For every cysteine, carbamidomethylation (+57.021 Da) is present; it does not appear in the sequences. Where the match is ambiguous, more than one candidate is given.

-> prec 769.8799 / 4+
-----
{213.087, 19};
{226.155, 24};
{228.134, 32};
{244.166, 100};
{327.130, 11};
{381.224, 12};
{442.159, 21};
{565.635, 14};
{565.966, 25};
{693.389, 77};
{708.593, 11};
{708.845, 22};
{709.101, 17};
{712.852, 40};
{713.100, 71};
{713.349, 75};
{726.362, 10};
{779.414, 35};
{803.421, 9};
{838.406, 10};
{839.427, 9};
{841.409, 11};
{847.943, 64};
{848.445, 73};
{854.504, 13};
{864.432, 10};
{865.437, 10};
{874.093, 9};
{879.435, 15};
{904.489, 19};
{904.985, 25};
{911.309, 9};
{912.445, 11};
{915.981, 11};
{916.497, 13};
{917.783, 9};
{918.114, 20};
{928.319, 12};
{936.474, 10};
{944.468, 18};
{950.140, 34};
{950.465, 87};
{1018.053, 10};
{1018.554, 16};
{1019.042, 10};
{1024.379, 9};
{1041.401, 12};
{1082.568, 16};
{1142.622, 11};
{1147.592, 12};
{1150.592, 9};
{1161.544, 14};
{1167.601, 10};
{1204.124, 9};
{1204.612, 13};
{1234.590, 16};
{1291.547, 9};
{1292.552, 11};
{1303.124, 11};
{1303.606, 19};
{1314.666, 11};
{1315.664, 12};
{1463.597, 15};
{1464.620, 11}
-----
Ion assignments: 244.166 y2; 693.389 y11 2+; 713.349 y24 4+ 2nd isotope; 848.445 y14 2+ isotope; 713.100 y24 4+ isotope; 847.943 y14 2+; 712.852 y24 4+; 779.414 y13 2+; 950.140 y24 3+; 228.134 b2; 904.985 y15 2+ isotope; 565.966 y14 3+ isotope; 226.155 y2-H2O; 442.159 internal-PDND; 918.114 y23 3+ isotope; 904.489 y15 2+; 1018.554 y17 2+ isotope; 1082.568 y18 2+; 879.435 y22 3+; 565.635 y14 3+; 854.504 y7; 1041.401 b9; 381.224 y3; 841.409 y21 3+; 327.130 internal-PDN; 1018.053 y17 2+; 839.427 y14-NH3 2+; 1204.124 y20 2+; 1024.379 b9-NH3; 917.783 y23 3+
Potential peptides:
1) NLPDNDNEENLIHGDFRLDNIVFHPK with an M+1 precursor	90%
Calculated monoisotopic mass: 3074.4846 Da; Intensity explained: 65%; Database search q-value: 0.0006; Taxon: Homo sapiens; Measured neutral mass: 3075.490 Da (M+1 peak)

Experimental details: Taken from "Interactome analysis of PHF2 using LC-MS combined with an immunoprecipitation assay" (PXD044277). The sample was prepared from Homo sapiens. The proteins underwent trypsin digestion. The mass spectrometer used was Q Exactive, with HCD as the fragmentation method.